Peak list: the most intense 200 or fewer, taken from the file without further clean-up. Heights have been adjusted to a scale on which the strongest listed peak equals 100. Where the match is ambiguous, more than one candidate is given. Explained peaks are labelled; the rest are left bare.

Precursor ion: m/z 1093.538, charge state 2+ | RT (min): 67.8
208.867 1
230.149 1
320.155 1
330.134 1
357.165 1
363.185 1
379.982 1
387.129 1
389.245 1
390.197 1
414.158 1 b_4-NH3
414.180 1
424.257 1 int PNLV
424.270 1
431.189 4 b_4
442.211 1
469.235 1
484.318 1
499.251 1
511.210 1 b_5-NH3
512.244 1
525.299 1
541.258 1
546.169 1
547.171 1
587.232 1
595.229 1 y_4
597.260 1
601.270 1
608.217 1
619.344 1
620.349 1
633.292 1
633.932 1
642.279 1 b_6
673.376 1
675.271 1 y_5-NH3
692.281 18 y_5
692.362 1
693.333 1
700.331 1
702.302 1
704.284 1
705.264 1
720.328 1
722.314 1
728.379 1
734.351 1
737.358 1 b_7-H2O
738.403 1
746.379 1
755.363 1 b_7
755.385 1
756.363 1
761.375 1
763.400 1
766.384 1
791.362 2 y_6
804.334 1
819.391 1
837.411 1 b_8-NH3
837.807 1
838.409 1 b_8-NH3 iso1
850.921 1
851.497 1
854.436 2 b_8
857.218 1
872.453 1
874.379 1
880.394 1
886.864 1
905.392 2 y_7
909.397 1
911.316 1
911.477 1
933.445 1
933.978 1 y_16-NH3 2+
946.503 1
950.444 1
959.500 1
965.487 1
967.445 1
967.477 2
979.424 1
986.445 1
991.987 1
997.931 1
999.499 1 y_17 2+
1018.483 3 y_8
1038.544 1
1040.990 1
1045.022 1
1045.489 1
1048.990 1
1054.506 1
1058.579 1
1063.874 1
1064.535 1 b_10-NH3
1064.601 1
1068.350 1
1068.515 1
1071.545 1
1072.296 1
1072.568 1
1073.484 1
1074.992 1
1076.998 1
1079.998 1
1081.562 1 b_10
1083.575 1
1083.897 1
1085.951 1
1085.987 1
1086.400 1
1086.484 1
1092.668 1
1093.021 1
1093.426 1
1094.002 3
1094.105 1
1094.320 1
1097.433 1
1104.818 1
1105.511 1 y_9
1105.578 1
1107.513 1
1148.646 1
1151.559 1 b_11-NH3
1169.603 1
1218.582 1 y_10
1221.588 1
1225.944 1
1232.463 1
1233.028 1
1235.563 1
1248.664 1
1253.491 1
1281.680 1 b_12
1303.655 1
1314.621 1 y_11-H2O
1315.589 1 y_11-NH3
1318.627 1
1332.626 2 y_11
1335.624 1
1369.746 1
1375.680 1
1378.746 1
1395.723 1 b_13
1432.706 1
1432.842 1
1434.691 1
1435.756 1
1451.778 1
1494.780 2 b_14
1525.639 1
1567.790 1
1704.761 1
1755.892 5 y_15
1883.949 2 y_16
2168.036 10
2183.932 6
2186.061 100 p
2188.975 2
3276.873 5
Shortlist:
* TSNQPNLVNLSLNVPQC(+57.02)C(+57.02)K	good
Mods: carbamidomethylation on C17 and carbamidomethylation on C18
Elemental formula: C90H152N28O31S2
Calculated mass: 2185.0620 Da
Bond coverage: 13 of 18
Residues whose order the peaks leave open: T1-S2, P5-N6, Q16-K19

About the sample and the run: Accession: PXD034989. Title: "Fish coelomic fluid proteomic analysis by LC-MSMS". Digestion: trypsin. What were the spectra measured on? timsTOF Pro.